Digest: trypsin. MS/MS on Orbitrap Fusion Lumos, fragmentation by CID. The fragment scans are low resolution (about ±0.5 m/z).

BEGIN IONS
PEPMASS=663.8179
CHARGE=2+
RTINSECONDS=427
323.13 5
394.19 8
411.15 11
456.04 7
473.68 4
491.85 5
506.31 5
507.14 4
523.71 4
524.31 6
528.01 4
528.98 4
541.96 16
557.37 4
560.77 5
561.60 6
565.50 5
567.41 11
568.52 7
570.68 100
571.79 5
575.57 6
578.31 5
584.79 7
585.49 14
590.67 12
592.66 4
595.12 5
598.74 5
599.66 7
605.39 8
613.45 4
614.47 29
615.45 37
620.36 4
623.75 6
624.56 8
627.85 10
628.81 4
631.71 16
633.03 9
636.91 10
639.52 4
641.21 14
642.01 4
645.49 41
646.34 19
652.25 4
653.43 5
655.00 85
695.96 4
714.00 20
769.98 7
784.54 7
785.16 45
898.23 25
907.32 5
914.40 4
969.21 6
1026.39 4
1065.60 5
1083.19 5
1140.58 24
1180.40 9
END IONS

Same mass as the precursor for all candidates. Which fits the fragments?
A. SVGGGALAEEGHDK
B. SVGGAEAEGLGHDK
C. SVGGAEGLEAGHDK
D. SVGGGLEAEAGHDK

A, SVGGGALAEEGHDK.

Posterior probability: 0.99
Labelled peaks:
b6-H2O: 411.15
y4: 456.04
b7 or y11²⁺: 541.96
y12²⁺: 570.68
b13²⁺: 590.67
b8-H2O: 595.12
parent-H2O²⁺: 655.00
y6: 714.00
y7: 785.16
y8: 898.23
y9: 969.21
y10: 1026.39
y11: 1083.19
y12: 1140.58
b13: 1180.40